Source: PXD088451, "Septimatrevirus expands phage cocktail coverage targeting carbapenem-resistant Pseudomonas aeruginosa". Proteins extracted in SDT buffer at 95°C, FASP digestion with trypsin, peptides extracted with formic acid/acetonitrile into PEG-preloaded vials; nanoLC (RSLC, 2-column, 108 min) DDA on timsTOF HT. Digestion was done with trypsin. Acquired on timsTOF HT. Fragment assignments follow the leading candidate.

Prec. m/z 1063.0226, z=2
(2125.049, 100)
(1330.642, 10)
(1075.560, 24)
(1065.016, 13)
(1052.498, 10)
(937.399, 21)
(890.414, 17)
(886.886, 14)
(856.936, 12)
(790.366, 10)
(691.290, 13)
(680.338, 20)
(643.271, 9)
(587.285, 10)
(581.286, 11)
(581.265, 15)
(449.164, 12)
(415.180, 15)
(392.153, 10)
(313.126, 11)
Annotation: {"b4": 415.180, "y4": 581.265, "y5": 680.338, "b6": 691.290, "b7": 790.366, "b8": 937.399, "y9": 1075.560}
Rank 1: DALDFEVM[Oxidation]IPAQVVQYDR (0.90)
Modifications: oxidation on M8; Molecular formula: C94H145N23O31S; Error: +5.1 ppm; Explained intensity: 33%; Bond coverage: 7 of 17; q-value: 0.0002